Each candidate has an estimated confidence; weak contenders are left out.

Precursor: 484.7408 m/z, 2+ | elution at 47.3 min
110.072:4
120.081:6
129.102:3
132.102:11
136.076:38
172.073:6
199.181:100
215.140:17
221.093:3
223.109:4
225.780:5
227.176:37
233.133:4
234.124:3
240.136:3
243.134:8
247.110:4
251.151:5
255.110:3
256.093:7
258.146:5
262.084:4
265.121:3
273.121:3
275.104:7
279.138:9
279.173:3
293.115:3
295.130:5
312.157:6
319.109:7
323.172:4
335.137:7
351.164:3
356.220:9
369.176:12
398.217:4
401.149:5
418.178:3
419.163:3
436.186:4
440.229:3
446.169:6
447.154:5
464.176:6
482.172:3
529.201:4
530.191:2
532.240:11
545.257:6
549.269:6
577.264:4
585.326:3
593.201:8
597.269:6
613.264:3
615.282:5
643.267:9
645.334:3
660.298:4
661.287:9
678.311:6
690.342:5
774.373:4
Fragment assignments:
  132.102 y1+
  279.138 y2+
  613.264 y5+
  227.176 b2+
  356.220 b3+
  690.342 b6+
  215.140 y2-CH4SO+
  549.269 y5-CH4SO+
  678.311 y6-CH4SO+
  199.181 a2+
  172.073 int GN
  221.093 int YG
  243.134 int LE
  262.084 int NM[+15.9949]
  265.121 int EY-CO
  275.104 int EY-H2O
  293.115 int EY
  319.109 int GNM[+15.9949]
  335.137 int YGN
  464.176 int EYGN
  482.172 int YGNM[+15.9949]
  136.076 imm(Y)
Top candidate: LLEYGNM[+15.9949]L (90%)
Formula: C43H69N9O14S; Calculated mass: 967.4685 Da; Mass error: -1.5 ppm; Intensity explained: 59%; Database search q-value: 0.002; Precursor neutral mass: 967.467 Da; Peptide ends: one end was not made by the enzyme; Residues whose order the peaks leave open: Y4-N6

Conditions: The proteins were cleaved with trypsin. Fragmentation: HCD.